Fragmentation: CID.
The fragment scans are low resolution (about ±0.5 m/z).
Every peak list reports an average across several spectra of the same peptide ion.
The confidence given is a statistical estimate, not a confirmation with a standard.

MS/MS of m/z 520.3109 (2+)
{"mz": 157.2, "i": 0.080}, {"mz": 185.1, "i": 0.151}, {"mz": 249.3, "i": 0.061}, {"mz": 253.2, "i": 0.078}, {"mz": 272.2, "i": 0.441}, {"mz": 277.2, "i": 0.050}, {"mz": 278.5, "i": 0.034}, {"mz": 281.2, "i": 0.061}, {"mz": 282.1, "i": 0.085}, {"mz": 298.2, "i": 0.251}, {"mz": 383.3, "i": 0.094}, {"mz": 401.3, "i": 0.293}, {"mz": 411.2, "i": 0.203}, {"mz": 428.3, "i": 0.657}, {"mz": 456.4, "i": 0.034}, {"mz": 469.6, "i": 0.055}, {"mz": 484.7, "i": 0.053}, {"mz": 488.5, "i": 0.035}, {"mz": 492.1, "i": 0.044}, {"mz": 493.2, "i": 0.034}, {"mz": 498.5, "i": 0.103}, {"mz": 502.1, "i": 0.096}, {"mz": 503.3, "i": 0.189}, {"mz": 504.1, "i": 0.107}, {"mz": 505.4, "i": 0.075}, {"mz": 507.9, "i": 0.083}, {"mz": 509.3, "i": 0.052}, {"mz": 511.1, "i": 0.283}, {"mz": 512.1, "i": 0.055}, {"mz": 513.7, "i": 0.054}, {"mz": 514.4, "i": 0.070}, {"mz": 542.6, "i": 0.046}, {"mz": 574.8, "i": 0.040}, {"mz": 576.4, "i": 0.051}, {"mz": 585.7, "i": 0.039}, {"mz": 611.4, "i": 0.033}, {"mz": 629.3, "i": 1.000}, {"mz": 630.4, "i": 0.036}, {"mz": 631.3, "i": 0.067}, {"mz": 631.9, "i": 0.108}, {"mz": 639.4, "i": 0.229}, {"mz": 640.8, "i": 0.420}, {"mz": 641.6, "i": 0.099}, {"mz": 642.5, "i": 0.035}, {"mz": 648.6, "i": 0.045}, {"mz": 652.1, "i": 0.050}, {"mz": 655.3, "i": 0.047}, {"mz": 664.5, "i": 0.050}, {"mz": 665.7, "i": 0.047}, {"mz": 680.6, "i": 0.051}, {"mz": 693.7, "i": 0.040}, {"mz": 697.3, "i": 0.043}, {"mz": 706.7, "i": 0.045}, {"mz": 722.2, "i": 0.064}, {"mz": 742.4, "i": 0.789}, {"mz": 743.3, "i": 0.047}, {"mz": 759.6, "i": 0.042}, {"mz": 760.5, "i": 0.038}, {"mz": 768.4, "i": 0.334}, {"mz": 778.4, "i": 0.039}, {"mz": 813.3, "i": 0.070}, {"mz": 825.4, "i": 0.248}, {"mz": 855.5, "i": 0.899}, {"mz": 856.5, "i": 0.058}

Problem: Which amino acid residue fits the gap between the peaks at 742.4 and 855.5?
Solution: The gap amounts to 113.1; the matching residue is leucine or isoleucine (L/I) at residue mass 113.1.

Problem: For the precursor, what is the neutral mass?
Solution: 1038.607 Da; that is (m/z − 1.00728) times 2.

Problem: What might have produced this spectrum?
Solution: {"AILIDLEPR": "99%"}

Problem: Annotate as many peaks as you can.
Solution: a2 at 157.2, b2 at 185.1, y2 at 272.2, b3 at 298.2, y3 at 401.3, b4 at 411.2, y7^2+ at 428.3, precursor-18^2+ at 511.1, y5 at 629.3, y5 13C at 630.4, b6 at 639.4, y6 at 742.4, y6 13C at 743.3, b7 at 768.4, y7 at 855.5, y7 13C at 856.5

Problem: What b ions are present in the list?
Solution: b2, b3, b4, b6 and b7.